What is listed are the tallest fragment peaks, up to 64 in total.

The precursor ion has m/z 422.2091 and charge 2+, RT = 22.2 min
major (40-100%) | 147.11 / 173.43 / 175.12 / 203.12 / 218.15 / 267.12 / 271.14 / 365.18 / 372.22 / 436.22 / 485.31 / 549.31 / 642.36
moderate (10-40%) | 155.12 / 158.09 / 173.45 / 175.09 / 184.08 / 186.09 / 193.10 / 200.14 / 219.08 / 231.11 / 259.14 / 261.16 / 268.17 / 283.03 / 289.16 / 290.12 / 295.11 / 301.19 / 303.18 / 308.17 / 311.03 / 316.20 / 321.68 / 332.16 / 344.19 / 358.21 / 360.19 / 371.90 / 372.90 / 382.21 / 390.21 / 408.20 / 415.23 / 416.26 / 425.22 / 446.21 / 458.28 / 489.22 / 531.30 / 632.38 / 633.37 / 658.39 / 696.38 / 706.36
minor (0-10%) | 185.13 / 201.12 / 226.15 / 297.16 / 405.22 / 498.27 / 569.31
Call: M(ox)FLAM(ox)AK
Match probability: 99%
Modifications: oxidation on M1 and oxidation on M5
Elemental formula: C37H62N8O10S2
Mass error: +0.7 ppm
Matched intensity: 42%
Protein match: GTP diphosphokinase (relA, Q183H8)
Protein positions: 124-130
Protein's organism: Clostridioides difficile
Precursor neutral mass: 842.404 Da
Peak annotations: 147.11 -> y1+; 218.15 -> y2+; 365.18 -> y3+; 436.22 -> y4+; 549.31 -> y5+; 696.38 -> y6+; 295.11 -> b2+; 408.20 -> b3+; 200.14 -> y2-H2O+; 201.12 -> y2-NH3+; 301.19 -> y3-CH4SO+; 372.22 -> y4-CH4SO+; 485.31 -> y5-CH4SO+; 231.11 -> b2-CH4SO+; 415.23 -> b4-CH4SO+; 267.12 -> a2+; 390.21 -> parent-CH4SO++; 290.12 -> int. AM(ox)A; 332.16 -> int. LAM(ox)

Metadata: The sample derives from Clostridioides difficile 630. The sample: strain: 630; material: cell lysate; extract: RNA-bait pull-down eluate (streptavidin beads). Proteolysis was carried out with trypsin. These are HCD spectra acquired on Orbitrap Fusion.